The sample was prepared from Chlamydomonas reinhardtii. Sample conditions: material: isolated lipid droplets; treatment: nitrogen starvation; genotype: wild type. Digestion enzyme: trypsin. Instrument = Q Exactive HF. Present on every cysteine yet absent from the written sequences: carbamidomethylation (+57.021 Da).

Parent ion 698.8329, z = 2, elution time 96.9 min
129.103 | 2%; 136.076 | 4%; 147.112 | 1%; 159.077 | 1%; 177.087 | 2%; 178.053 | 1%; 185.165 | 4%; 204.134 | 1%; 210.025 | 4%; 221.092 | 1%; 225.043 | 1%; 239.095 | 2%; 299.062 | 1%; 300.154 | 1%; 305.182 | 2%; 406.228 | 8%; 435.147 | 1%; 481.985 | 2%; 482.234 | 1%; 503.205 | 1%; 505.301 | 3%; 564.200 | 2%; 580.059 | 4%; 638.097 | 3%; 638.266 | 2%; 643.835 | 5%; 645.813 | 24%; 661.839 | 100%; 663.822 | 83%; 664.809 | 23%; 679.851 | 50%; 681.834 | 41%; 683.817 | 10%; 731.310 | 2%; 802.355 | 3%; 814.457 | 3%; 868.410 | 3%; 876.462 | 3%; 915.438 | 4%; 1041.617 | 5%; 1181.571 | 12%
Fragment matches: 915.438 (b9), 136.076 (imm(Y)), 876.462 (y9-H2O), 802.355 (b8), 731.310 (b7), 177.087 (y2), 482.234 (y5), 503.205 (b5), 159.077 (y2-H2O)
Suggested sequence: STDAQLDALYAASA
Confidence: 75%
Could also be: -
Precursor neutral mass: 1395.651 Da